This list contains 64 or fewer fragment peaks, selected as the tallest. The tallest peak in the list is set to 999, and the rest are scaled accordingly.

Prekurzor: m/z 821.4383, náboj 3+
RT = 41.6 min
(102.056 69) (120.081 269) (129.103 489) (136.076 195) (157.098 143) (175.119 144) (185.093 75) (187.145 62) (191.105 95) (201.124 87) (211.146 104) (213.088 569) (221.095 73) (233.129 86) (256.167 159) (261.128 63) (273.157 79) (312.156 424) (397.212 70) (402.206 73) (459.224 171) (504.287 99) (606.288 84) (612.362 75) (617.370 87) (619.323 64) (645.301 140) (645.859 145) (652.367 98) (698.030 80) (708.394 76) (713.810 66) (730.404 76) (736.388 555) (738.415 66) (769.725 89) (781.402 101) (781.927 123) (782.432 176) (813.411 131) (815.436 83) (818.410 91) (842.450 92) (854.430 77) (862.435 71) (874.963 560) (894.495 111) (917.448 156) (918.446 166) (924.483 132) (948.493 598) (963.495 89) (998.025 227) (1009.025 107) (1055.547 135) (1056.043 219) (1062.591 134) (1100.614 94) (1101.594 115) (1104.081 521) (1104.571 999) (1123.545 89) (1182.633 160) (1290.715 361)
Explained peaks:
* 191.11 = y(2)
* 652.37 = y(6)
* 781.40 = y(7)
* 894.50 = y(8)
* 504.29 = y(9)^2+
* 1290.72 = y(12)
* 645.86 = y(12)^2+
* 738.42 = y(14)^2+
* 781.93 = y(15)^2+
* 874.96 = y(17)^2+
* 948.49 = y(18)^2+
* 998.03 = y(19)^2+
* 1055.55 = y(20)^2+
* 1104.08 = y(21)^2+
* 157.10 = b(2)
* 256.17 = b(3)
* 129.10 = a(2)
* 815.44 = precursor-H2O^3+
* 185.09 = int. PD-CO
* 213.09 = int. PD
* 221.10 = int. YG
* 273.16 = int. SGK
* 312.16 = int. VPD
* 397.21 = int. PGEL
* 459.22 = int. PDVF
* 102.06 = immonium E
* 120.08 = immonium F
* 136.08 = immonium Y
* 782.43 = y(15)^2+ isotope
* 1056.04 = y(20)^2+ isotope
What it could be:
1. VGVPDVFGESGKPGELLEKYGLTA, probability 0.99
Chemical formula: C112H176N26O36 | Neutral mass: 2461.293 Da | Specificity: one end was not made by the enzyme

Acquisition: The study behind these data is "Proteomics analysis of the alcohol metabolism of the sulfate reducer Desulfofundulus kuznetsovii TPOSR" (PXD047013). Taxonomy: Desulfofundulus sp. TPOSR. Recorded for this sample: strain: TPOSR (DSM 110707); genome: GCF_011393055.1; material: cells; treatment: lactate (20 mM) as electron donor; time: mid-exponential phase. Digestion enzyme: trypsin. Mass spectrometer Orbitrap Exploris 480, fragmentation HCD.